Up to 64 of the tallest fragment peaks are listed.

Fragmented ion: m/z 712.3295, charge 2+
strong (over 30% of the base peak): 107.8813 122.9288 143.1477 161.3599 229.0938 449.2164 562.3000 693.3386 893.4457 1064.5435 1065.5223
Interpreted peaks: {"b2": 229.0938, "y4": 449.2164, "y5": 562.3000, "y6": 693.3386, "y8": 893.4457, "y10": 1064.5435}
Peptide call: NNMGNSLMIGC[+71.0371]AK (0.70)
Measured neutral mass: 1422.644 Da

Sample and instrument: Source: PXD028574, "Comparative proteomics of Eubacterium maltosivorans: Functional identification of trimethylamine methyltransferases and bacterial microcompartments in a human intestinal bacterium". Sample origin: Eubacterium maltosivorans. Sample details: material: cells; medium: basal medium with 2.5 g/L peptone and 2.5 g/L yeast extract; treatment: betaine; dose: 20 mM; time: late exponential phase. The digestion used trypsin. For these measurements the instrument was Orbitrap Exploris 480 and fragmentation was done by HCD.